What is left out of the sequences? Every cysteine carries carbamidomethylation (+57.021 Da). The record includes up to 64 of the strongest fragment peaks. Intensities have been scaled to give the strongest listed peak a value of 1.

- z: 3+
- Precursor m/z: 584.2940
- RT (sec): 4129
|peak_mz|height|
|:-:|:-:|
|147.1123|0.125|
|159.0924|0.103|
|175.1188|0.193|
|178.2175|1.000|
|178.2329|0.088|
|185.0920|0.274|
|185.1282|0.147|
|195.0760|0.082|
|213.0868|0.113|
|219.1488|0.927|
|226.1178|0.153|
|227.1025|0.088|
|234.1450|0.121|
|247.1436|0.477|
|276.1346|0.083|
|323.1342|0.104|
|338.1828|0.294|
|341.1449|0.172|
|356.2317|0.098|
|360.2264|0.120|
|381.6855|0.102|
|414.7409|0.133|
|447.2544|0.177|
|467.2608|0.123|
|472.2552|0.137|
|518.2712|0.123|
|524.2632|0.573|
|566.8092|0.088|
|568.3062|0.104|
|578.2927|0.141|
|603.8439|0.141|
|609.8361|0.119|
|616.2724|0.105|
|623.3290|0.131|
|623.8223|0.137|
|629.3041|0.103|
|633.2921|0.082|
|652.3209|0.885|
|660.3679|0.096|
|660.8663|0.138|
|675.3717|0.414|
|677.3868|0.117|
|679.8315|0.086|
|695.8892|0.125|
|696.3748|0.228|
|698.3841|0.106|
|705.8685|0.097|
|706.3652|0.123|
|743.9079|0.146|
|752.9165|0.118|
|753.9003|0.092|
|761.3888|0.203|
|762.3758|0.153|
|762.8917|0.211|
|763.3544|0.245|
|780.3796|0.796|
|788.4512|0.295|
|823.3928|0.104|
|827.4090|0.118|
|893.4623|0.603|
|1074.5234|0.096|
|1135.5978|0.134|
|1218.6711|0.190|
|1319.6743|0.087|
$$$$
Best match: DPQFQK[GG]LQQWYR
Confidence: secure, 99%
Not ruled out: none
Explained intensity: 45%; Bond coverage: 9 of 11; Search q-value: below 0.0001; Protein: Glucose-6-phosphate isomerase (GPI, P06744); Protein's organism: Homo sapiens; Neutral mass: 1749.860 Da; Residues whose order the peaks leave open: D1-P2, F4-Q5
Fragment ions: 652.3209 [y4]; 780.3796 [y5]; 893.4623 [y6]; 524.2632 [y3]; 338.1828 [y2]; 185.0920 [a2]; 763.3544 [y5-NH3]; 761.3888 [y10-NH3++]; 175.1188 [y1]; 341.1449 [b3]; 226.1178 [internal PQ]; 578.2927 [p-H2O+++]; 623.8223 [y8-NH3++]; 1135.5978 [y7]; 706.3652 [y9++ isotope]; 518.2712 [internal FQK[GG]]; 213.0868 [b2]; 616.2724 [b5]; 323.1342 [b3-H2O]; 568.3062 [y7++]; 159.0924 [W immonium]; 356.2317 [internal K[GG]L]; 705.8685 [y9++]; 276.1346 [internal QF]; 195.0760 [b2-H2O]

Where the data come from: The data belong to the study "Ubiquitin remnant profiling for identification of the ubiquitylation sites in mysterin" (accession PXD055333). Derived from Homo sapiens. The proteins were cleaved with trypsin. Acquired on Orbitrap Fusion Lumos with HCD.